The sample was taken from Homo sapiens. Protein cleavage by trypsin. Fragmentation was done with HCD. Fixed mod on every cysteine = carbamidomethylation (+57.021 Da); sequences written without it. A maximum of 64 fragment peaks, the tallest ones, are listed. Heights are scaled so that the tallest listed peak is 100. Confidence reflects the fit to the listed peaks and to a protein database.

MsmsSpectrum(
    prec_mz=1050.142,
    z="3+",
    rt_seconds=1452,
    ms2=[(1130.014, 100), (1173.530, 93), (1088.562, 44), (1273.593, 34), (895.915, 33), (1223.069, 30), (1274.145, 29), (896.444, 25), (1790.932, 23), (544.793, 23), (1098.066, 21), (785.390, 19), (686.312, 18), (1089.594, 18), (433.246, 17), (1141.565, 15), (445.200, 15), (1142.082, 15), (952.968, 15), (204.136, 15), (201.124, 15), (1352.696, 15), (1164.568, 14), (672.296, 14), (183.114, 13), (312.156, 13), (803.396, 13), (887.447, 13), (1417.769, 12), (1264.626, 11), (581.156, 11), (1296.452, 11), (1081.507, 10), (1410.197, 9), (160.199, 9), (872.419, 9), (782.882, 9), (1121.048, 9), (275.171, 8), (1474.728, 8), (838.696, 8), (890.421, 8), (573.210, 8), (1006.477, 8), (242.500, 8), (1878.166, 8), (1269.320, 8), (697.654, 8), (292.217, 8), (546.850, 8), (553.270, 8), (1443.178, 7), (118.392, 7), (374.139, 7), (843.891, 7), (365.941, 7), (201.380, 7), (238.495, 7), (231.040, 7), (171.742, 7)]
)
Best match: LSEDGTTVSPAADNPEM[+15.9949]SGGGAPAEETKGTAGK
Confidence in the match: probable, 90%
Modified residues: oxidation on M17 | Intensity explained: 55% | Taxon: Homo sapiens
Fragment assignments: 1130.01 is y24^2, 1173.53 is y25^2, 1088.56 is y11, 1273.59 is y27^2, 895.92 is y19^2, 1223.07 is y26^2, 544.79 is y11^2, 686.31 is b7-H2O, 433.25 is y5, 1141.57 is y12-H2O, 445.20 is b4, 204.14 is y2, 201.12 is b2, 183.11 is b2-H2O, 312.16 is b3-H2O, 803.40 is b8, 1081.51 is y23^2, 872.42 is b9-H2O, 782.88 is y17^2, 275.17 is y3, 890.42 is b9, 374.14 is internal PEM[+15.9949]